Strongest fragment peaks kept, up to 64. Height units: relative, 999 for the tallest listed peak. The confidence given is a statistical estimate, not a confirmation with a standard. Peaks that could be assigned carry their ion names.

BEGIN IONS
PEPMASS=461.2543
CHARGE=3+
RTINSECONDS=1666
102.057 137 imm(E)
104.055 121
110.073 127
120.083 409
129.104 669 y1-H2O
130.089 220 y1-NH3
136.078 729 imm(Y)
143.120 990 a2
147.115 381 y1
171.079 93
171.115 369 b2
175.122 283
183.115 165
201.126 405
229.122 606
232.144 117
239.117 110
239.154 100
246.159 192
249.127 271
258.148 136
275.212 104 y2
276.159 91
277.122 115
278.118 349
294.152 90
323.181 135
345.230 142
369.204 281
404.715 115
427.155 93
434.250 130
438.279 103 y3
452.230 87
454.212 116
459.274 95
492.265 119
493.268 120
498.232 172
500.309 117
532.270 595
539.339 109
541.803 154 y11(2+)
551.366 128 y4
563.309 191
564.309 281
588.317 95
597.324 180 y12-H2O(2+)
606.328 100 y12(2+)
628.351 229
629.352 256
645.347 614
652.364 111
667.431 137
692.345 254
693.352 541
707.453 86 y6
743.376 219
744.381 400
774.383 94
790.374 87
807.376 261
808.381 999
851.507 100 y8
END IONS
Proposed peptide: AVESGSGSGVIYKK
Probability: 99%
Mods: none
Formula: C60H100N16O21
Calculated mass: 1380.7249 Da
Precursor error: +11.7 ppm
Looks chimeric with: IDEAM[Oxidation]VAR, 2+, precursor 460.74. Ions: 175.12 = y1, 229.12 = b2, 246.16 = y2, 345.23 = y3, 492.27 = y4, 563.31 = y5, 692.35 = y6, 807.38 = y7

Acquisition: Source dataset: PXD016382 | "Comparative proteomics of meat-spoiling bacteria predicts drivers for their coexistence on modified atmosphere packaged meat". Sample conditions: material: bacterial cells; medium: meat simulation medium; time: exponential growth phase. The protease used was trypsin. Setup: Q Exactive HF-X, HCD.